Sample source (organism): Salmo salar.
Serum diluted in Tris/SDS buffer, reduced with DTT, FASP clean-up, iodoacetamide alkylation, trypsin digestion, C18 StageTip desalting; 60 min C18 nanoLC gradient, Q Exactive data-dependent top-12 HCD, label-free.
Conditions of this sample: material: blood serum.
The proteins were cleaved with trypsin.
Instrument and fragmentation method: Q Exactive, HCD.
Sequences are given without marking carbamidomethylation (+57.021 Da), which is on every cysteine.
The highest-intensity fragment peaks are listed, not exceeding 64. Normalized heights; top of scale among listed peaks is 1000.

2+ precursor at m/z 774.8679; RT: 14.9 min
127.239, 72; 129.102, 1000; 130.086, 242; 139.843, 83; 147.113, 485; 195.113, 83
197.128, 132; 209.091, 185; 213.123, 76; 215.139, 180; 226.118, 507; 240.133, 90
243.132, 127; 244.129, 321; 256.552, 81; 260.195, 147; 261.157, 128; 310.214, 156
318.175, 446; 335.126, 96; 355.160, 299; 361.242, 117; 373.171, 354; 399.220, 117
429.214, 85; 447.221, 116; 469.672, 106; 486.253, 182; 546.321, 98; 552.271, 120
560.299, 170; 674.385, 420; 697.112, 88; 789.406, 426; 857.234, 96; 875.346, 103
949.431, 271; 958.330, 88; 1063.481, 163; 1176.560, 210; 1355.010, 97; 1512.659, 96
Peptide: DKELNCN(deam)GAGQTIK (confidence 99%)
Cleavages seen: 10 of 13
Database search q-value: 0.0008
Protein: Venom factor isoform X1 (LOC106592053, A0ABM3DZ83)
Order taken from the database: D1-K2, G8-A9, G10-Q11
Peak annotations:
147.113,y1
260.195,y2
361.242,y3
546.321,y5
674.385,y7
789.406,y8
949.431,y9
1063.481,y10
1176.560,y11
244.129,b2
373.171,b3
486.253,b4
875.346,b7
129.102,y1-H2O
130.086,y1-NH3
226.118,b2-H2O
355.160,b3-H2O
197.128,int(TI-H2O)
215.139,int(TI)
243.132,int(EL)